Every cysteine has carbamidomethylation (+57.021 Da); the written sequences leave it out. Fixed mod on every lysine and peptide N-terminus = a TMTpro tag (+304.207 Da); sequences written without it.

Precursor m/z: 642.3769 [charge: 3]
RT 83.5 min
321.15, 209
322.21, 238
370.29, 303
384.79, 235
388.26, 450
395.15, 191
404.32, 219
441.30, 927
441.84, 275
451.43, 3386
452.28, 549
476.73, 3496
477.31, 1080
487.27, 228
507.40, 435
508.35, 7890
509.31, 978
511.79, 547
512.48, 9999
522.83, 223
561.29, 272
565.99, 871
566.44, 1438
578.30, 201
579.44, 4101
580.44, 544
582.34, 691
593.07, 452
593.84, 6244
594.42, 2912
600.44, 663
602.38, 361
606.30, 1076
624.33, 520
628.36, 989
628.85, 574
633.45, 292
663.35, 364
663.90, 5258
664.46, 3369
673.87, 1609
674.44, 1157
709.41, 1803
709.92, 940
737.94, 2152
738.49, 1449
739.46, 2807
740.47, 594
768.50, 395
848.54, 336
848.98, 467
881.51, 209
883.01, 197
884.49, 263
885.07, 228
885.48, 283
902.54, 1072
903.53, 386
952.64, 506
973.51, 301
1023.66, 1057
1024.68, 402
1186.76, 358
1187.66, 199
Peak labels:
* 512.48 = b8^2+
* 508.35 = y2
* 593.84 = b9^2+
* 579.44 = y3
* 476.73 = b7^2+
* 451.43 = y1
* 739.46 = y4
* 737.94 = b12^2+
* 709.41 = b11^2+
* 673.87 = b10^2+
* 902.54 = y5
* 1023.66 = b8
* 509.31 = y2 isotope
* 441.30 = b6^2+
* 582.34 = b3-18
* 600.44 = b3
* 740.47 = y4 isotope
* 452.28 = y1 isotope
* 580.44 = y3 isotope
* 952.64 = b7
* 1024.68 = b8 isotope
* 768.50 = b5
* 903.53 = y5 isotope
* 663.35 = y10^2+
* 1186.76 = b9
* 370.29 = y4^2+
* 973.51 = y6
* 885.48 = y5-17
* 884.49 = y5-18
* 487.27 = y6^2+
* 522.83 = y7^2+
* 404.32 = b1
* 881.51 = b6
* 1187.66 = b9 isotope
Assignment: VPVPALAAYCAGK (0.99)
Mods: only the fixed ones
Precursor error: -0.7 ppm
Share of listed intensity explained: 67%
Cleavages seen: 10 of 12
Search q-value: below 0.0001
Protein: Short-chain dehydrogenase/reductase SDR (KY5_0701, A0A291Q1X7)
Protein's organism: Streptomyces formicae
Observed mass: 1924.109 Da
Order not fixed by the main ion series: P2-V3, P4-A5

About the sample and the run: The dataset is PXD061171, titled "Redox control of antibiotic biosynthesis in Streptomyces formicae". The sample material stems from Streptomyces formicae. Sample conditions: material: whole-cell biomass; medium: SFM agar; time: 5 days growth. Proteins were cut into peptides with trypsin. Instrument = Orbitrap Eclipse; fragmentation = CID. The fragment scans are low resolution (about ±0.5 m/z).